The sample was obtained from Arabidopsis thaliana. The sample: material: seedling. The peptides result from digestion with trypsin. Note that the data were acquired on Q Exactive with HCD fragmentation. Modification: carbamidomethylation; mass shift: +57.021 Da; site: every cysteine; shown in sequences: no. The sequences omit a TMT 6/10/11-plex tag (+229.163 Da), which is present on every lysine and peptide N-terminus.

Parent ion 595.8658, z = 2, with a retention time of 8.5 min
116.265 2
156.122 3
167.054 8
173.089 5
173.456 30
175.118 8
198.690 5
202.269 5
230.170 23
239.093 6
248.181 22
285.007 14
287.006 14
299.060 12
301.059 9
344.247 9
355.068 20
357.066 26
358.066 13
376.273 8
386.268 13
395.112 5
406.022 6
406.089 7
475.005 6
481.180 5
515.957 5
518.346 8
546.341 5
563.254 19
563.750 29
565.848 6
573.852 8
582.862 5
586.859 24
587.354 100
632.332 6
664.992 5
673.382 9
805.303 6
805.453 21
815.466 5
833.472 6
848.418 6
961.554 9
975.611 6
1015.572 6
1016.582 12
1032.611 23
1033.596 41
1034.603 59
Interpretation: RGTEAAK
Probability: 55%
Observed mass: 1189.717 Da
Fragment annotation:
116.265 2 ?
156.122 3 ?
167.054 8 ?
173.089 5 ?
173.456 30 ?
175.118 8 ?
198.690 5 ?
202.269 5 ?
230.170 23 cleaved tag
239.093 6 ?
248.181 22 ?
285.007 14 ?
287.006 14 ?
299.060 12 ?
301.059 9 ?
344.247 9 ?
355.068 20 ?
357.066 26 ?
358.066 13 ?
376.273 8 y1+
386.268 13 b1+
395.112 5 ?
406.022 6 ?
406.089 7 ?
475.005 6 ?
481.180 5 ?
515.957 5 ?
518.346 8 y3+
546.341 5 ?
563.254 19 ?
563.750 29 ?
565.848 6 ?
573.852 8 ?
582.862 5 ?
586.859 24 p-H2O++
587.354 100 p-NH3++
632.332 6 ?
664.992 5 ?
673.382 9 b4+
805.303 6 ?
805.453 21 y6+
815.466 5 b6+
833.472 6 ?
848.418 6 ?
961.554 9 ?
975.611 6 ?
1015.572 6 ?
1016.582 12 ?
1032.611 23 ?
1033.596 41 ?
1034.603 59 ?